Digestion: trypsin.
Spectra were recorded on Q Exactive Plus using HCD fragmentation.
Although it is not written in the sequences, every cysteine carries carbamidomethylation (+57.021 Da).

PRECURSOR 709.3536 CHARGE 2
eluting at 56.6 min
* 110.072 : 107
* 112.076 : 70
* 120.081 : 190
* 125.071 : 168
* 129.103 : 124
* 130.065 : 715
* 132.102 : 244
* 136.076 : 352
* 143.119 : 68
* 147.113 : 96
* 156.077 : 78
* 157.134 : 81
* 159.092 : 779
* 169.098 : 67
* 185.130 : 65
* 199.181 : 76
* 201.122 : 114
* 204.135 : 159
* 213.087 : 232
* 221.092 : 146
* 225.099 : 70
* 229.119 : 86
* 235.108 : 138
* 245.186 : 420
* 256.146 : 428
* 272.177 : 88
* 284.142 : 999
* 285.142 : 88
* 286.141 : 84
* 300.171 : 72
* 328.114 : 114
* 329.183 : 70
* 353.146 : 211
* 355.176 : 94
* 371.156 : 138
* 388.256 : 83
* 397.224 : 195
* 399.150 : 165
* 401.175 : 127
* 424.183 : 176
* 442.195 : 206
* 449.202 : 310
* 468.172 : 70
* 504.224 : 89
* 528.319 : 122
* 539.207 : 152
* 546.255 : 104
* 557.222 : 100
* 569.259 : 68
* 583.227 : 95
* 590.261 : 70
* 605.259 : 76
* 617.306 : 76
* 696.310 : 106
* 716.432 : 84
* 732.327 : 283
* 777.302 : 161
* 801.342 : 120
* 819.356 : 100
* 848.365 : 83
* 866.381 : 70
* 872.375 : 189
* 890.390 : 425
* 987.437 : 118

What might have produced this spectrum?
YGIDPDASAPWLI (near certain, 99%)

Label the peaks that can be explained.
132.102 is y(1), 136.076 is Y immonium, 159.092 is W immonium, 221.092 is b(2), 245.186 is y(2), 286.141 is internal-GID, 328.114 is internal-DPD, 355.176 is internal-APW, 371.156 is internal-PDAS, 397.224 is internal-PWL, 399.150 is internal-DPDA, 442.195 is internal-PDASA, 449.202 is b(4), 528.319 is y(4), 546.255 is b(5), 732.327 is b(7), 801.342 is b(8)-H2O, 819.356 is b(8), 872.375 is b(9)-H2O, 890.390 is b(9), 987.437 is b(10)

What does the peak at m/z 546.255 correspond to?
m/z 546.255 corresponds to b(5), i.e. the first 5 residues (YGIDP), charge 1+.

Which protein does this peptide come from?
Pyruvate dehydrogenase E1 component (aceE, A0A177MVR5, Methylomonas koyamae), residues 878 to 890.